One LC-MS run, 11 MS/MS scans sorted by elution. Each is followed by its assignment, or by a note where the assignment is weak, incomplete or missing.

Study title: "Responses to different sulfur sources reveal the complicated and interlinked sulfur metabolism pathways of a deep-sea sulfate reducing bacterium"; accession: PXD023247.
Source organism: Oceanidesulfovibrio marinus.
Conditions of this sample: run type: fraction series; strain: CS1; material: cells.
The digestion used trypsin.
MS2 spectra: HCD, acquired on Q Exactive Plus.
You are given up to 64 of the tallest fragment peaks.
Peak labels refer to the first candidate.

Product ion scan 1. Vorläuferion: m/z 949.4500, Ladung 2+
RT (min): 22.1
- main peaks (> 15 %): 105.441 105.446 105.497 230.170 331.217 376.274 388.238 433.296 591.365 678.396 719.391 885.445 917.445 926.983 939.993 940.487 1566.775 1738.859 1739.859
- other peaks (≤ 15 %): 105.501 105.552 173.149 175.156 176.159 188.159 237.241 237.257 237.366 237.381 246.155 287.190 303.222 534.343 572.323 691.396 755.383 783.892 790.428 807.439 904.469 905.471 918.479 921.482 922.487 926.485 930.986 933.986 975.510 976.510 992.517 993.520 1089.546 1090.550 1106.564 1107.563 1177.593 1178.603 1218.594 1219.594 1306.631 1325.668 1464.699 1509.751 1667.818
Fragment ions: y2+ (246.155) | precursor-CH4SO++ (917.445) | intact tag (230.170)
Best candidate: [TMT6plex]-M[Oxidation]AVVEGDLM[Oxidation]TDNDAR
Assignment confidence: 60%
Further peaks fit a co-eluting peptide: [TMT6plex]-TGPSFANANESGTGK[TMT6plex] (2+), giving y1+ (376.274) | b2+ (388.238) | y2+ (433.296) | y3+ (534.343) | b4+ (572.323) | y4+ (591.365) | y5+ (678.396) | b5+ (719.391) | b6+ (790.428) | y6+ (807.439) | b7+ (904.469) | y7+ (921.482) | b8+ (975.510) | y8+ (992.517) | b9+ (1089.546) | y9+ (1106.564) | y10+ (1177.593) | b10+ (1218.594)

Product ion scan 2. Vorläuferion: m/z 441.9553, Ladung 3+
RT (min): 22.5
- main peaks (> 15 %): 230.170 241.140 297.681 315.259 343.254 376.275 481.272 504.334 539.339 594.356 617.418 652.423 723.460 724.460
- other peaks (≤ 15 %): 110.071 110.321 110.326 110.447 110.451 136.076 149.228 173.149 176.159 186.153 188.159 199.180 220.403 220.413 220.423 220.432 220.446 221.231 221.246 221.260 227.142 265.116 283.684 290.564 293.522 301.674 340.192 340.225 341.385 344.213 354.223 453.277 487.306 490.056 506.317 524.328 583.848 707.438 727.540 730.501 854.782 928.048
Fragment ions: y1+ (376.275) | y2+ (504.334) | y3+ (617.418) | y4+ (730.501) | b1+ (344.213) | b2+ (481.272) | b2++ (241.140) | b3+ (594.356) | b3++ (297.681) | b4+ (707.438) | b4++ (354.223) | y2-NH3+ (487.306) | a2+ (453.277) | imm. H (110.071) | intact tag (230.170)
Best candidate: [TMT6plex]-NHIIIQK[TMT6plex]
Assignment confidence: 99%
Bonds covered: 6 of 6
Organism: Oceanidesulfovibrio marinus

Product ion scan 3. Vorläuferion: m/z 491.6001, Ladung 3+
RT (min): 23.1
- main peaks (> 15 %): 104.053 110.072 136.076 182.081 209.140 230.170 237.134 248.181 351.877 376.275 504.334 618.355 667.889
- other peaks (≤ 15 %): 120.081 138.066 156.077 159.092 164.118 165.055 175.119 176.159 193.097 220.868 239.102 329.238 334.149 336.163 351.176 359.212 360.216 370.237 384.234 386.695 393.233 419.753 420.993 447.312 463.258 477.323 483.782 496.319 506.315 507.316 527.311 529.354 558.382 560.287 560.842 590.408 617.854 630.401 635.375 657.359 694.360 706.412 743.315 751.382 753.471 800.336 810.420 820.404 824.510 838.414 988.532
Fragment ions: y1+ (376.275) | y2+ (447.312) | y3+ (504.334) | y4+ (635.375) | b1+ (329.238) | b4+ (694.360) | b5+ (751.382) | b6+ (838.414) | b6-H2O+ (820.404) | a6+ (810.420) | imm. M (104.053) | imm. Y (136.076) | intact tag (230.170)
Best candidate: [TMT6plex]-VYSDGSMGAK[TMT6plex]
Assignment confidence: 99%
Bonds covered: 7 of 9

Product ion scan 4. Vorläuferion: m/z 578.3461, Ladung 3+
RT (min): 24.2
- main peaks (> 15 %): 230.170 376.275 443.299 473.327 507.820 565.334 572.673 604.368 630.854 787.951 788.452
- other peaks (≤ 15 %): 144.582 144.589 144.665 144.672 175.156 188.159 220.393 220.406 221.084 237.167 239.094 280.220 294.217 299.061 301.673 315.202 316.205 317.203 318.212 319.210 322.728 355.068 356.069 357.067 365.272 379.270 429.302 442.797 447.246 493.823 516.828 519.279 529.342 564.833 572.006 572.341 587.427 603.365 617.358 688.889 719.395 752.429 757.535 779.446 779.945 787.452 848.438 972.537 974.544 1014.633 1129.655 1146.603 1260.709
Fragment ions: y1+ (376.275) | y2+ (473.327) | y2++ (237.167) | y3+ (604.368) | y4+ (719.395) | y5+ (848.438) | y8+ (1146.603) | b1+ (587.427) | b1++ (294.217) | b2++ (322.728) | b3+ (757.535) | b3++ (379.270) | b4++ (443.299) | b5+ (1014.633) | b5++ (507.820) | b6+ (1129.655) | b6++ (565.334) | b7+ (1260.709) | b7++ (630.854) | precursor-H2O+++ (572.341) | precursor-NH3+++ (572.673) | intact tag (230.170)
Best candidate: [TMT6plex]-K[TMT6plex]GLQEDMPK[TMT6plex]
Assignment confidence: 99%
Bonds covered: 8 of 8
Organism: Oceanidesulfovibrio marinus

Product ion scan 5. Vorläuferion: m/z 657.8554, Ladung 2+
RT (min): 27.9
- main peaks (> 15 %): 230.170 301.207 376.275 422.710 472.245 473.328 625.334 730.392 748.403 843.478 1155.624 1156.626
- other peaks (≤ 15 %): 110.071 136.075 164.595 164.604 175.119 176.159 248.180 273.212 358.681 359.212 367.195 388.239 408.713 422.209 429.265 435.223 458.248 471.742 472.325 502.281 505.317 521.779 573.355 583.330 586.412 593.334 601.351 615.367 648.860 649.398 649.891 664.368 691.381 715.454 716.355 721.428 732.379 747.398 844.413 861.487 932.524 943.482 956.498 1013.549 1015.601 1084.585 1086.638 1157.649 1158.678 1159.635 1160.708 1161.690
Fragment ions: y1+ (175.119) | y5+ (583.330) | y8+ (956.498) | b1+ (359.212) | b4+ (732.379) | b5++ (435.223) | b2-H2O+ (472.245) | imm. H (110.071) | intact tag (230.170)
Best candidate: [TMT6plex]-EMLEHLTGR
Assignment confidence: 90%
Bonds covered: 4 of 8
Organism: Oceanidesulfovibrio marinus
Further peaks fit a co-eluting peptide: [TMT6plex]-ASNVEIPK[TMT6plex] (2+), giving y1+ (376.275) | b2+ (388.239) | y2+ (473.328) | b3+ (502.281) | y3+ (586.412) | b4+ (601.351) | y4+ (715.454) | b5+ (730.392) | b6+ (843.478) | y7+ (1015.601)

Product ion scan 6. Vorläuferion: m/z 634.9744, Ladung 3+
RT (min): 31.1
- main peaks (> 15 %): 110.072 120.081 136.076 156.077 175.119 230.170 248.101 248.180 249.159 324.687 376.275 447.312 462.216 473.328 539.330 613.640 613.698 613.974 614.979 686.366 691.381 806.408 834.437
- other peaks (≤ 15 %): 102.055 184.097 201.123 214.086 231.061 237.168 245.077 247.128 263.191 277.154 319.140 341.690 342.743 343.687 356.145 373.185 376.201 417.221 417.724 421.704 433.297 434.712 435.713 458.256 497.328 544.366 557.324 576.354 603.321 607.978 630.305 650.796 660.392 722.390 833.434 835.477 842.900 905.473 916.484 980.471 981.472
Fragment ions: y1+ (175.119) | b3++ (324.687) | b5++ (462.216) | b8++ (650.796) | y5-CH4SO+ (539.330) | y8-CH4SO+ (916.484) | precursor-CH4SO+++ (613.640) | imm. E (102.055) | imm. F (120.081) | intact tag (230.170) | precursor-CH4SO+++ M+1 (613.974)
Best candidate: [TMT6plex]-RFDC[Carbamidomethyl]DTFEPAM[Oxidation]LR
Assignment confidence: 90%
Bonds covered: 4 of 12
Organism: Oceanidesulfovibrio marinus

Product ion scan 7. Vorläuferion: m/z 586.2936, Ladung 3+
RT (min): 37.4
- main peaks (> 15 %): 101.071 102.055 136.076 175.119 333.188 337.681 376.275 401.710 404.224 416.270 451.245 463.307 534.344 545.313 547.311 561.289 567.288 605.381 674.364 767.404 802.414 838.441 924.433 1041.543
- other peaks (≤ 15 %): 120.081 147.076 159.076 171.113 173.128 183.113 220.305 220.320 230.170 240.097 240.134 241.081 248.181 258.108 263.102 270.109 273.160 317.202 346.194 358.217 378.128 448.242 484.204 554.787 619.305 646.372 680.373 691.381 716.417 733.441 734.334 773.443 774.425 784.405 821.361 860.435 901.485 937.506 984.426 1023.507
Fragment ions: y1+ (175.119) | y5+ (619.305) | y6+ (734.334) | y7+ (821.361) | y8+ (984.426) | b3+ (561.289) | b5+ (773.443) | y8-NH3++ (484.204) | imm. E (102.055) | imm. Y (136.076) | intact tag (230.170)
Best candidate: [TMT6plex]-AMEIVYSDSELDR
Assignment confidence: 99%
Bonds covered: 6 of 12
Organism: Oceanidesulfovibrio marinus

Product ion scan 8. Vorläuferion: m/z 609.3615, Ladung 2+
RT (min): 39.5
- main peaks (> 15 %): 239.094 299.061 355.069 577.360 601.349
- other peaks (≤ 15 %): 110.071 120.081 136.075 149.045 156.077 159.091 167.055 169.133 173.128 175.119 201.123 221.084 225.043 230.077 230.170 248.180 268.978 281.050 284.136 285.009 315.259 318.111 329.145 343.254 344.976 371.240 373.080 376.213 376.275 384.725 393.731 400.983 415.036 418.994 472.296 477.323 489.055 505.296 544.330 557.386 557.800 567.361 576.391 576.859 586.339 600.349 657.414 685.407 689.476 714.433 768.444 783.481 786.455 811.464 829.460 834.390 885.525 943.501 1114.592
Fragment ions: y1+ (175.119) | b1+ (343.254) | b3+ (557.386) | b5+ (783.481) | y3-CH4SO+ (371.240) | y7-CH4SO+ (811.464) | a1+ (315.259) | precursor-CH4SO++ (577.360) | precursor-H2O++ (600.349) | intact tag (230.170)
Best candidate: [TMT6plex]-ITLPEIM[Oxidation]R
Assignment confidence: 90%
Bonds covered: 4 of 7

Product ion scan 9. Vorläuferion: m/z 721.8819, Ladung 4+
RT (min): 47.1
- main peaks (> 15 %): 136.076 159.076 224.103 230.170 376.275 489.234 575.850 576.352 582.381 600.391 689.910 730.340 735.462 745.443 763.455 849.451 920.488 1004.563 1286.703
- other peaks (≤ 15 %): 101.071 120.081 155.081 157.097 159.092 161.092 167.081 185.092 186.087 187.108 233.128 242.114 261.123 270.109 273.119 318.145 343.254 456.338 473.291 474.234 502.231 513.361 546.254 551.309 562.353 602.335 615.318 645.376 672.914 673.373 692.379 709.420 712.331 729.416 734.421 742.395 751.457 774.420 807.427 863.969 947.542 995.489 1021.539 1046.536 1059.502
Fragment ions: y2+ (161.092) | y5+ (734.421) | y6+ (849.451) | y7+ (920.488) | y8+ (1021.539) | b1+ (343.254) | b2+ (456.338) | b3+ (513.361) | b4+ (600.391) | b5+ (763.455) | b7+ (947.542) | b8+ (1004.563) | b4-H2O+ (582.381) | b5-H2O+ (745.443) | a5+ (735.462) | internal GP (155.081) | internal PS-CO (157.097) | internal SA (159.076) | internal PS-H2O (167.081) | internal PS (185.092) | internal GQ (186.087) | internal VS (187.108) | internal PSG-H2O (224.103) | internal YP-CO (233.128) | internal PSG (242.114) | internal YP (261.123) | internal SGQ (273.119) | internal GPY (318.145) | internal DK[TMT6plex] (473.291) | internal PYLD (489.234) | internal PSGPY (502.231) | internal DK[TMT6plex]E (602.335) | internal TADK[TMT6plex] (645.376) | internal ADK[TMT6plex]E (673.373) | imm. Q (101.071) | imm. Y (136.076) | intact tag (230.170)
Best candidate: [TMT6plex]-ILGSYPSGPYLDVSGQTADK[TMT6plex]ESAA
Assignment confidence: 99%
Bonds covered: 12 of 23

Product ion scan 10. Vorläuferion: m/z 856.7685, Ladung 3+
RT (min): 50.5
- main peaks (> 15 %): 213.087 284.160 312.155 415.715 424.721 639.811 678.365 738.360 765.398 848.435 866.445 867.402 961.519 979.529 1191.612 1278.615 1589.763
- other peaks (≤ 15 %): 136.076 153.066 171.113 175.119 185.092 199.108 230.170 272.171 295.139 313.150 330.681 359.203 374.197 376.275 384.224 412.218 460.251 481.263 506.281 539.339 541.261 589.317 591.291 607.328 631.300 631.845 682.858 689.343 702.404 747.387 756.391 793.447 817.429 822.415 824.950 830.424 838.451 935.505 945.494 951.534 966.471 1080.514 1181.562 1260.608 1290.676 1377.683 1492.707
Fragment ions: y1+ (175.119) | y2+ (272.171) | y3+ (359.203) | y4+ (460.251) | y5+ (591.291) | y6+ (738.360) | y7+ (867.402) | y8+ (966.471) | y9+ (1080.514) | y10+ (1181.562) | y11+ (1278.615) | y11++ (639.811) | y12+ (1377.683) | y12++ (689.343) | y13+ (1492.707) | y14+ (1589.763) | b2+ (506.281) | b3+ (607.328) | b4+ (678.365) | b5+ (765.398) | b6+ (866.445) | b7+ (979.529) | b9+ (1191.612) | b10+ (1290.676) | y11-H2O+ (1260.608) | y11-NH3++ (631.300) | b3-H2O+ (589.317) | b5-H2O+ (747.387) | b6-H2O+ (848.435) | b7-H2O+ (961.519) | a6+ (838.451) | a7+ (951.534) | internal PT-CO (171.113) | internal SP (185.092) | internal PT (199.108) | internal PD (213.087) | internal PTN-H2O (295.139) | internal PDV (312.155) | internal PTN (313.150) | internal VPTN (412.218) | internal PTNVE (541.261) | intact tag (230.170)
Best candidate: [TMT6plex]-EFTASTLPDVPTNVEFMTSPR
Assignment confidence: 99%
Bonds covered: 19 of 20
Organism: Oceanidesulfovibrio marinus

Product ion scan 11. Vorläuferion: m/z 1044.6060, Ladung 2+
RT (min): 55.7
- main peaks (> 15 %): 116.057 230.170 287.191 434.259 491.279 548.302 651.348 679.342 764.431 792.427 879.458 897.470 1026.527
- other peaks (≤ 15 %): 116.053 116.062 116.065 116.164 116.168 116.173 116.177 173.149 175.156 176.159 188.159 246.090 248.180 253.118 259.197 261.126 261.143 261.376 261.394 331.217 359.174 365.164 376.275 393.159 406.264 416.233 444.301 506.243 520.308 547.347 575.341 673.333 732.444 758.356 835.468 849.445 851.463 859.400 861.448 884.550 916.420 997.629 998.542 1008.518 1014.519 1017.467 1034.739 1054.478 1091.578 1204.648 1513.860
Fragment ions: y1+ (376.275) | y4+ (732.444) | y7+ (1091.578) | y8+ (1204.648) | y11+ (1513.860) | b1+ (331.217) | b2+ (444.301) | b3+ (575.341) | b6+ (884.550) | b7+ (997.629) | a3+ (547.347) | intact tag (230.170)
Best candidate: [TMT6plex]-TLMPLVITEEQLDK[TMT6plex]
Assignment confidence: 90%
Bonds covered: 7 of 13
Organism: Oceanidesulfovibrio marinus